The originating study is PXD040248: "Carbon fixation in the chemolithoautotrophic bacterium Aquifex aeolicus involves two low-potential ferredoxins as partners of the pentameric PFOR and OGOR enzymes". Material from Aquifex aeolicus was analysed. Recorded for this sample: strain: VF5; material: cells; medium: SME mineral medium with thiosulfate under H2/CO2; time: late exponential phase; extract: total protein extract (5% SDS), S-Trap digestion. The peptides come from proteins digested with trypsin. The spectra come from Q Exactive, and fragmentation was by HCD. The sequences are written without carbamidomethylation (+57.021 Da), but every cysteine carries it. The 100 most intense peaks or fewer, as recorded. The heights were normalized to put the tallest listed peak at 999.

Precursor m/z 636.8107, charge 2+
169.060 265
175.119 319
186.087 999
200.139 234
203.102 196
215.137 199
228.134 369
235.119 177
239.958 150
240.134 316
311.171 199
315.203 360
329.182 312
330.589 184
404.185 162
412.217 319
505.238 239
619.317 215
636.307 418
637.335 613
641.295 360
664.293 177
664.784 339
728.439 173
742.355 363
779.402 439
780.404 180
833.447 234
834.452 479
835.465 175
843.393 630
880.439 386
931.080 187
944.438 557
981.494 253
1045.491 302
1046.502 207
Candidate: GGLTTTTAEM[Oxidation]FK (fairly high)
Cleavages seen: 5 of 11
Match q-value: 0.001
Source protein: Succinyl-CoA ligase alpha subunit (sucD1, O67729)
Residues: 191-202
Organism: Aquifex aeolicus
Measured neutral mass: 1271.607 Da
Cleavage: one end was not made by the enzyme
Residues the ladder does not order: G1-L3, A8-K12
Fragment ions: 641.295 = y5, 742.355 = y6, 843.393 = y7, 944.438 = y8, 1045.491 = y9, 228.134 = b3, 329.182 = b4, 880.439 = y8-CH4SO, 981.494 = y9-CH4SO, 311.171 = b4-H2O, 412.217 = b5-H2O, 200.139 = a3, 1046.502 = y9 M+1